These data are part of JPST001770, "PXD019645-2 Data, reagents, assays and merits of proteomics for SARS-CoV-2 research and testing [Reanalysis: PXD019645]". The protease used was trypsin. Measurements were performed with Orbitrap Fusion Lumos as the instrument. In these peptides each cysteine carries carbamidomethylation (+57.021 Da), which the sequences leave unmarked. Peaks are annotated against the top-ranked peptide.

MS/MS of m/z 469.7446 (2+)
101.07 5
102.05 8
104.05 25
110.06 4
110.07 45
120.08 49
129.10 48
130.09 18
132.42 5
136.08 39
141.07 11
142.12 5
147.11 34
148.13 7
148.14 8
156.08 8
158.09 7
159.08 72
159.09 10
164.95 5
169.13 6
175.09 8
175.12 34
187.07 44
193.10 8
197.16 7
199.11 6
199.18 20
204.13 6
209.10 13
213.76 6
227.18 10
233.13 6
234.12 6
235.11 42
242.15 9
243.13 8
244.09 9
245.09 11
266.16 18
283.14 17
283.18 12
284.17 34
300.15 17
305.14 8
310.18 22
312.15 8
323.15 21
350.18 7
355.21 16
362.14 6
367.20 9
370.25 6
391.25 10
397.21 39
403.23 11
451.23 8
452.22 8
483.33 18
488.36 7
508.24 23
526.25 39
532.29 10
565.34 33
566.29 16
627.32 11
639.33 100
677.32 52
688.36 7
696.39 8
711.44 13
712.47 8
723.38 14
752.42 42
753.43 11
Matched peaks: y1 +K at 147.11, y2 +Y at 310.18, y3 +S at 397.21, y4 +E at 526.25, y5 +L at 639.33, y6 +L at 752.42, b2 +DA at 187.07, b3 +L at 300.15, y1-H2O at 129.10, y1-NH3 at 130.09, y4-H2O at 508.24, a2 at 159.08, immonium E at 102.05, immonium Y at 136.08
Interpretation: DALLESYK
Assignment confidence: almost certain
Mods: none
Molecular formula: C42H67N9O15
Error: -1.1 ppm
Cleavages seen: 6 of 7
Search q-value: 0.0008